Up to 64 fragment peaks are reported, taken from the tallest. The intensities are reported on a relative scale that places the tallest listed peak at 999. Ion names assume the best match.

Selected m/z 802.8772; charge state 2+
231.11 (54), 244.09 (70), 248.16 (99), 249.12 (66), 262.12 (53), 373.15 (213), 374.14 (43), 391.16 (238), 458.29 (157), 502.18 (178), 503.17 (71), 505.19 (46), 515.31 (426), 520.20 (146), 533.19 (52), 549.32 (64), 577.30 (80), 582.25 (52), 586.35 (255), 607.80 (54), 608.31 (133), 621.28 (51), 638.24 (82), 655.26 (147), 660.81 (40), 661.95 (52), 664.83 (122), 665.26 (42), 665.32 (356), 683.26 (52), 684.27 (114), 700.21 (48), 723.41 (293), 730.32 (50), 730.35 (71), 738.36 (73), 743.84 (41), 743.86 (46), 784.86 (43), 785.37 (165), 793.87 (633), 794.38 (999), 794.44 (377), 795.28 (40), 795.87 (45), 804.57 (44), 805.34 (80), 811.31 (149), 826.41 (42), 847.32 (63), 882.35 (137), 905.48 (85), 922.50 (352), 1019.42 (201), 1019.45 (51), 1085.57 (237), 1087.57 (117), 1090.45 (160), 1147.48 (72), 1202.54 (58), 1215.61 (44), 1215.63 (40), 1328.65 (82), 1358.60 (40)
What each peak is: 248.16 = y2; 458.29 = y4; 515.31 = y5; 586.35 = y6; 723.41 = y7; 794.44 = y8; 922.50 = y9; 1085.57 = y10; 607.80 = y11++; 1328.65 = y12; 664.83 = y12++; 738.36 = y13++; 391.16 = b3; 520.20 = b4; 683.26 = b5; 811.31 = b6; 882.35 = b7; 1019.42 = b8; 1090.45 = b9; 1147.48 = b10; 905.48 = y9-NH3; 373.15 = b3-H2O; 502.18 = b4-H2O; 503.17 = b4-NH3; 665.26 = b5-H2O; 249.12 = a2; 655.26 = a5; 793.87 = precursor-H2O++; 794.38 = precursor-NH3++; 244.09 = NE internal; 262.12 = FN internal
Possible peptides:
* EFNEYQAHAGPITK - 99%
Error: -14.5 ppm | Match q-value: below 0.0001

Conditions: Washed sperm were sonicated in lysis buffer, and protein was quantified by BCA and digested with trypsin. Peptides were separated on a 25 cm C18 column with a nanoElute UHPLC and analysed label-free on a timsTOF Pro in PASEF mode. Conditions of this sample: organism: Macaca fascicularis; material: sperm. The protease used was trypsin. Data acquired on timsTOF Pro.